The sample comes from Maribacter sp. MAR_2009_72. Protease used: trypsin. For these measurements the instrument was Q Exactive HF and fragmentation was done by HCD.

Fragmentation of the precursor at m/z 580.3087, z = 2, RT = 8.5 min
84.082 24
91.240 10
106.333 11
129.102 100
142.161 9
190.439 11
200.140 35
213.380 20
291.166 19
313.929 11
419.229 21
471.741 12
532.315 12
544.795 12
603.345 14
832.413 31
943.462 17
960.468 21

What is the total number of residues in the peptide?
Peptide length = 11 residues.

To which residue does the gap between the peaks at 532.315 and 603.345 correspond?
The peaks are 71.030 apart, matching alanine (A) with residue mass 71.037.

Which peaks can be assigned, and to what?
291.166 [y3], 419.229 [y4], 532.315 [y5], 603.345 [y6], 832.413 [y8], 960.468 [y9], 544.795 [y10++], 200.140 [b2], 129.102 [y1-H2O], 943.462 [y9-NH3], 471.741 [y9-H2O++], 84.082 [Imm-K-NH3]

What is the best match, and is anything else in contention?
* AKQNDAIQSGK, confident

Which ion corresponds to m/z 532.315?
The peak at m/z 532.315 is the ion y5, which here means the last 5 residues (IQSGK), charge 1+.

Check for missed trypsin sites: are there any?
1 found, after K2.

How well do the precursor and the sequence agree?
Compared with the calculated m/z (580.3069), the error amounts to +3.1 ppm.

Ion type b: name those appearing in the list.
b2.